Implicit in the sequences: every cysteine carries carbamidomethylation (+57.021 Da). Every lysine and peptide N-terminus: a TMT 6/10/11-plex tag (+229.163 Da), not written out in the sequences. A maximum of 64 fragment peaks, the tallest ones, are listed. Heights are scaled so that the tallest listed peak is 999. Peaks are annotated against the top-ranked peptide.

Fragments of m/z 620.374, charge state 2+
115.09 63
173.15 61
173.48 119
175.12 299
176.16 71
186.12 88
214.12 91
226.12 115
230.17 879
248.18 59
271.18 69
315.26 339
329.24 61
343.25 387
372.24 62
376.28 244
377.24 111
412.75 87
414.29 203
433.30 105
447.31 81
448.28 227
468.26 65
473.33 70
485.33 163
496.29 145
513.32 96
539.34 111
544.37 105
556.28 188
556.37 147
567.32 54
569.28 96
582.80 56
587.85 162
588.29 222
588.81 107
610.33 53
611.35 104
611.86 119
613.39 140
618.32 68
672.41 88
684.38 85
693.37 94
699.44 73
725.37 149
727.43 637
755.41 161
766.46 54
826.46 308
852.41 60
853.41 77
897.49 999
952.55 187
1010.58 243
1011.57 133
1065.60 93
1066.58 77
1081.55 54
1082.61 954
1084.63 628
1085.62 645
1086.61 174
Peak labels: 175.12 y1+ +R; 513.32 y4+ +PQI; 684.38 y6+ +GN; 755.41 y7+ +A; 826.46 y8+ +A; 897.49 y9+ +A; 343.25 b1+ +I; 414.29 b2+ +A; 485.33 b3+ +A; 556.37 b4+ +A; 613.39 b5+ +G; 727.43 b6+ +N; 952.55 b8+ +PQ; 271.18 y2-NH3+; 496.29 y4-NH3+; 610.33 y5-NH3+; 315.26 a1+; 699.44 a6+; 611.86 parent-NH3++; 214.12 int AAA; 230.17 intact tag
Candidate: IAAAGNPQIR, 0.99
Bonds covered: 8 of 9
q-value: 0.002
Protein match: Target of rapamycin complex subunit LST8 (CHLRE_17g713900v5, A8JDD2)
Taxon: Chlamydomonas reinhardtii
Observed mass: 1238.733 Da
Residues the ladder does not order: P7-Q8

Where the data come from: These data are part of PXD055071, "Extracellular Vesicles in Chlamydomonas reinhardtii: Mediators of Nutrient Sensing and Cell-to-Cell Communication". The sample under study is from Chlamydomonas reinhardtii. Sample details: material: extracellular vesicles from culture medium. Proteins were subjected to digestion with trypsin. MS/MS on Orbitrap Fusion, fragmentation by HCD.